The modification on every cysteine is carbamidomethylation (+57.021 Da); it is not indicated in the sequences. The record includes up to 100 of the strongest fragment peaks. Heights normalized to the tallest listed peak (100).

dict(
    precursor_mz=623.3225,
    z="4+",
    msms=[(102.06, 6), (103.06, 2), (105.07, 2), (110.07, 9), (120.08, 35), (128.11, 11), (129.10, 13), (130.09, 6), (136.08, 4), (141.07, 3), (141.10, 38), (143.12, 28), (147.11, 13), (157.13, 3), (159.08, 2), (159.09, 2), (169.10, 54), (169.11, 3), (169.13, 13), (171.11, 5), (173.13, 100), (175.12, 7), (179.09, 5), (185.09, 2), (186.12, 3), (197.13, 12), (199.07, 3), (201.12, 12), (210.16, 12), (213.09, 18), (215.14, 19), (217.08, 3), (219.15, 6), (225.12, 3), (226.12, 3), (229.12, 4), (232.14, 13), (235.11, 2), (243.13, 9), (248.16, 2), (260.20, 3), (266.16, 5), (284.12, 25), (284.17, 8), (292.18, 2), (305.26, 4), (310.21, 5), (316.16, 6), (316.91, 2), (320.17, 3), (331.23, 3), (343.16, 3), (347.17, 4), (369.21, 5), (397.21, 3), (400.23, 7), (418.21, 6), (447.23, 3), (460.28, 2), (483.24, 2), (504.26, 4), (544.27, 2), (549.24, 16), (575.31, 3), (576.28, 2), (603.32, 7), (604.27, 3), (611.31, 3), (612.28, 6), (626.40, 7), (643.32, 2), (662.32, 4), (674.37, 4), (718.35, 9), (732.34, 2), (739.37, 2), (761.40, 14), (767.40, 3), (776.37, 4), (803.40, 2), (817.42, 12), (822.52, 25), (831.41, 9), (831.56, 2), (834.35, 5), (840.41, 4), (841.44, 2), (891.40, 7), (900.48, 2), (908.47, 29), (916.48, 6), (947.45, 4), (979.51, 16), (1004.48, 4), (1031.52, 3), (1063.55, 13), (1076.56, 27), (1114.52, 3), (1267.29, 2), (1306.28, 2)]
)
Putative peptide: SIGGIKDM[Oxidation]GGVPDAIFVVDVGYHK
P(correct): 90%
Mods: oxidation on M8 | Elemental formula: C112H176N28O34S | Monoisotopic mass: 2489.2624 Da | Precursor error: -0.6 ppm | Intensity explained: 34% | Cleavages seen: 11 of 23 | Species: Cupriavidus necator | Order not shown by the fragments: S1-I2, G3-V11, P12-I15
Fragment assignments: y1 147.11; y2 284.17; y3 447.23; y4 504.26; y5 603.32; y6 718.35; y7 817.42; y8 916.48; y9 1063.55; b2 201.12; b11 1031.52; y1-18 129.10; y1-17 130.09; y2-18 266.16; a2 173.13; PDA internal 284.12; PDAI internal 397.21; PDAIF internal 544.27; immonium H 110.07; immonium F 120.08; immonium Y 136.08

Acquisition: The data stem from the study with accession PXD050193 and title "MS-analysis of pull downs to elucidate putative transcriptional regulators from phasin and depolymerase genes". Organism: Cupriavidus necator H16. Experimental condition: strain: Re2058/pCB113 (derived from H16); material: promoter pull-down eluate from crude protein extract; medium: mineral salts medium with canola oil and urea; treatment: promoter DNA pull-down. Proteolysis: trypsin. The instrument was Q Exactive HF. Charge deconvolution was applied to those fragments whose charge was readable.